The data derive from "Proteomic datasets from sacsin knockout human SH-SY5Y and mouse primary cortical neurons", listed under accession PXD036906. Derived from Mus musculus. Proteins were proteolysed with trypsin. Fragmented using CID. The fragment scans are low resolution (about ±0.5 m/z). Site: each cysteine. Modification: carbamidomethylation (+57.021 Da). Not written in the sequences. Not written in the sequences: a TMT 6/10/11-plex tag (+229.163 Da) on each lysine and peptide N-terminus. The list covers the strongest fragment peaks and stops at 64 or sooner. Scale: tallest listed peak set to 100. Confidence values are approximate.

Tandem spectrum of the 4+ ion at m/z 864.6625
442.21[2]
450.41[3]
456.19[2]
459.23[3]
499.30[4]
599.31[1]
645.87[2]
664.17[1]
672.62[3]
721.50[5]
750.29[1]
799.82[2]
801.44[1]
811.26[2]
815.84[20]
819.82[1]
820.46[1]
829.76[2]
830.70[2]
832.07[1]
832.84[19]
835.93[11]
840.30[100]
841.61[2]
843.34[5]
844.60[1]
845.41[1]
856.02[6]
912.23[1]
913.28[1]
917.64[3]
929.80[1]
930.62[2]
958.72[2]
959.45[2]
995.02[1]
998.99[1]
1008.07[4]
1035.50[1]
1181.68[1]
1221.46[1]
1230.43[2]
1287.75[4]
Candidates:
1. QKS[+79.9663]DAEEDGVTGS[+79.9663]QDEEDSKPK [70%]
2. QKS[+79.9663]DAEEDGVT[+79.9663]GSQDEEDSKPK [25%]
These differ only in where the modification sits.
Protein's organism: Mus musculus
Fragment assignments (top candidate):
  917.64 y4
  459.23 y4++
  1008.07 y14++
  1230.43 y18++
  1287.75 y19++
  499.30 b4++
  721.50 b8++
  450.41 b4-H3PO4++
  829.76 b12-H3PO4++
  840.30 prec-H3PO4++++